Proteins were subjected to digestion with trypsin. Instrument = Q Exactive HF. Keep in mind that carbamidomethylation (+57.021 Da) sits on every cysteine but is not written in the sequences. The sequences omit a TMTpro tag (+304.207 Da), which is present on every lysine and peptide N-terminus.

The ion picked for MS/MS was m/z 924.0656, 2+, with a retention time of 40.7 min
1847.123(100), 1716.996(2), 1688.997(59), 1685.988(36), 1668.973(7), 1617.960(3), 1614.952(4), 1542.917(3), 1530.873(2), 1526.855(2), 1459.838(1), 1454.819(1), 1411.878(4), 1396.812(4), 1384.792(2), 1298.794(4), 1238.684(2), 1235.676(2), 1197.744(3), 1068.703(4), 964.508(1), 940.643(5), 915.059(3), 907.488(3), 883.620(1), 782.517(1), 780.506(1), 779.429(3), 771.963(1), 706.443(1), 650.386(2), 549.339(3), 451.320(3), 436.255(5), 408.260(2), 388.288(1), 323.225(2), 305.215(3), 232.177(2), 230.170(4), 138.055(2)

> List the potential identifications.
MLTEQGKK
Probability correct: 0.99

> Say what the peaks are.
451.320 → y1
883.620 → y2
940.643 → y3
1068.703 → y4
1197.744 → y5
1298.794 → y6
1411.878 → y7
706.443 → y7²⁺
436.255 → b1
549.339 → b2
650.386 → b3
779.429 → b4
907.488 → b5
964.508 → b6
1396.812 → b7
408.260 → a1
915.059 → precursor-H2O²⁺
1847.123 → precursor
305.215 → cleaved tag